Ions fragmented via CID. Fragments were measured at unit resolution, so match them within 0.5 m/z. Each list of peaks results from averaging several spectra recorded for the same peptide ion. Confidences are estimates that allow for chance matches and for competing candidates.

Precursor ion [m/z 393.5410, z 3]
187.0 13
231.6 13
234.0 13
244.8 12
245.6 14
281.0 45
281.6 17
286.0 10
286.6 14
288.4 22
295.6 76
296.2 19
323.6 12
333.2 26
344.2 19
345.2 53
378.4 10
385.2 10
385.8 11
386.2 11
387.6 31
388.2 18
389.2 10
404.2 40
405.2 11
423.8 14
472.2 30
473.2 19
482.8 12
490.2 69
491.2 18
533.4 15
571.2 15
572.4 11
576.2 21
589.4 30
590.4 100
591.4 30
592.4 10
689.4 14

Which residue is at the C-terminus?
That is lysine (K).

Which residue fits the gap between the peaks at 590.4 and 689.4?
Gap: 99.0 | Match: valine (V) | Residue mass: 99.1

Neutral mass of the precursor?
Computed: 1177.601 Da. Method: (m/z − 1.00728) × 3.

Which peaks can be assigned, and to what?
590.4 y6, 295.6 y6²⁺ or b6²⁺, 490.2 b5, 345.2 y7²⁺, 404.2 y4, 387.6 precursor-H2O³⁺, 472.2 b5-H2O, 591.4 y6+i, 589.4 b6, 333.2 y3, 344.2 b3-H2O, 491.2 b5+i, 533.4 y5, 689.4 y7, 423.8 b9²⁺, 234.0 y2, 323.6 b7²⁺, 482.8 y10²⁺, 405.2 y4+i

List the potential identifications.
#1 TIM(ox)GAVGEAVSK (secure, 99%)

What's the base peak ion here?
m/z 590.4 corresponds to y6, i.e. the last 6 residues (GEAVSK), charge 1+.

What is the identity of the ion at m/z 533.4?
The m/z 533.4 peak is y5, meaning the last 5 residues (EAVSK), charge 1+.